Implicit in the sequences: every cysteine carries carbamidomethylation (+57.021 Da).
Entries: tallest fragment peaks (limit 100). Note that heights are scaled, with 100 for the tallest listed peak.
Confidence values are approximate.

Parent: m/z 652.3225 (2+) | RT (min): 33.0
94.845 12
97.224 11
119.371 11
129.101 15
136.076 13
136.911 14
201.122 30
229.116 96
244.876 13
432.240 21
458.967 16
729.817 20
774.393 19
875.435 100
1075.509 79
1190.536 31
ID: IDAETENVGIDK (0.90)
Modifications: none; Formula: C54H90N14O23; Monoisotopic mass: 1302.6303 Da; Intensity explained: 78%; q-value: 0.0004; Order taken from the database: A3-E4, E6-V8, G9-K12
Annotated peaks:
129.101: y_1-H2O
201.122: a_2
229.116: b_2
432.240: y_4
774.393: y_7
875.435: y_8
1075.509: y_10
1190.536: y_11

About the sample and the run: Organism of origin: Paramecium tetraurelia. The protein sample was treated with trypsin for digestion. Acquisition was done on timsTOF Pro 2.